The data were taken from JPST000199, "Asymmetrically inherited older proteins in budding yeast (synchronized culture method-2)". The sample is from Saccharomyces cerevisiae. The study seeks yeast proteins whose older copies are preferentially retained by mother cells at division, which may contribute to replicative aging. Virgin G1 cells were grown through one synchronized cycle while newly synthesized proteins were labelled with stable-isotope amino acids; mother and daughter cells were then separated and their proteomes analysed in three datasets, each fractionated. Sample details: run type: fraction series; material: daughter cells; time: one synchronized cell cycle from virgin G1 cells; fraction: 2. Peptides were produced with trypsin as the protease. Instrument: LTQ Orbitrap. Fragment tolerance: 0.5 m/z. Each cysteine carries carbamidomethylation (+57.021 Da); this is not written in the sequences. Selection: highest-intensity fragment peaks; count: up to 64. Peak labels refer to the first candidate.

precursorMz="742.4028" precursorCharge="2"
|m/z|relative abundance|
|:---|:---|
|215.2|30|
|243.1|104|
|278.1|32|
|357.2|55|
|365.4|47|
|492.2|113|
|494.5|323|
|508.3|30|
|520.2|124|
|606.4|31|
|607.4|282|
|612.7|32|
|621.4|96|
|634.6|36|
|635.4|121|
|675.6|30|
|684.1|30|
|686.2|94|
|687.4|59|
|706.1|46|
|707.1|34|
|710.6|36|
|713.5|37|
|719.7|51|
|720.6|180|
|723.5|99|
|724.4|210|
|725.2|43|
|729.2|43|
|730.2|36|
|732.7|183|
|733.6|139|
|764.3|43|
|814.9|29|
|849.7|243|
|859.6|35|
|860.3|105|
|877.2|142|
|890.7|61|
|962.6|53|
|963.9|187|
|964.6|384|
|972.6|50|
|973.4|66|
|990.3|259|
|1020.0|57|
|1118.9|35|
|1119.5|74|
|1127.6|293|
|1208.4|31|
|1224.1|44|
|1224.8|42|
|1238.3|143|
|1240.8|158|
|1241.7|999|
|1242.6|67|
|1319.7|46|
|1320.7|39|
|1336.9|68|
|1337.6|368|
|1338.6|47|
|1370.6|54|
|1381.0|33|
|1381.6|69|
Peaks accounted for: 520.2 is y4; 720.6 is y6; 1336.9 is y11; 764.3 is b6; 964.6 is b8; 1337.6 is b11; 508.3 is a4; 621.4 is a5; 243.1 is b2-H2O or y2-H2O; 1338.6 is b11 13C
Proposed peptide: FLKFIDTVMQNK
Chance of being right: 85%
Runners-up: another sequence or form (prob. 15%)
Mods: none | Error: +0.4 ppm | Matched intensity: 20% | Bonds covered: 4 of 11 | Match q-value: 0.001 | From protein: U3 small nucleolar RNA-associated protein 12 (DIP2, Q12220) | Residues: 832-843 | Species: Saccharomyces cerevisiae | Residues whose order the peaks leave open: L2-D6, T7-V8, M9-N11